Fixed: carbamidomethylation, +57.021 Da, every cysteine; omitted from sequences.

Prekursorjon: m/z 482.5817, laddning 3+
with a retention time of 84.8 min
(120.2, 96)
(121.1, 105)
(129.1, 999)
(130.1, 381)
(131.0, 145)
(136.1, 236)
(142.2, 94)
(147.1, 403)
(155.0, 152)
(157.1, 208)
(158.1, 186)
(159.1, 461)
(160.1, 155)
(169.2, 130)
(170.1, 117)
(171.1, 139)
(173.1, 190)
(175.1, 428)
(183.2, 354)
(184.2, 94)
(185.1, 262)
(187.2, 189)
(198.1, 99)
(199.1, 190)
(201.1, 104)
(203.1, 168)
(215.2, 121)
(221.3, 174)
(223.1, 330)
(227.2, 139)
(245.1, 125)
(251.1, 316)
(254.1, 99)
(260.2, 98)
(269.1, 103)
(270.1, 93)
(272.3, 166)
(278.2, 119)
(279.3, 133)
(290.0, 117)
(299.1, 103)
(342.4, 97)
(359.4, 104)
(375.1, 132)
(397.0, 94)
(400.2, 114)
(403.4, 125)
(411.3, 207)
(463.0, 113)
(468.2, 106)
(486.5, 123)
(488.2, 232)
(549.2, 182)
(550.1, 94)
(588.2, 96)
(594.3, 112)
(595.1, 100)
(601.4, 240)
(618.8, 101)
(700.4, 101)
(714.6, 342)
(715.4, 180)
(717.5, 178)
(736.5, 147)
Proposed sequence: GVNALGAGAWSDSLK
Reliability: confident, 99%
Other contenders: n/a
Calculated monoisotopic mass: 1444.7310 Da; Cleavages seen: 4 of 14; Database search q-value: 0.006; Taxon: Prymnesium parvum; Observed mass: 1444.723 Da; Residues the ladder does not order: G1-V2, N3-W10, S11-S13
Annotation:
* 129.1 = a2 or y1-H2O
* 159.1 = imm W
* 147.1 = y1
* 157.1 = b2
* 549.2 = y5
* 260.2 = y2

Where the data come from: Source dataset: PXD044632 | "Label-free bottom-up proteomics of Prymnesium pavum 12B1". The origin of the sample is Prymnesium parvum. The sample: strain: 12B1; material: lyophilized cell pellet; extract: tryptic peptides (urea/SDS lysate). Protein digestion was performed with trypsin. Recorded with HCD fragmentation (instrument: Orbitrap Fusion). Low-resolution MS/MS; allow 0.5 m/z on fragment masses.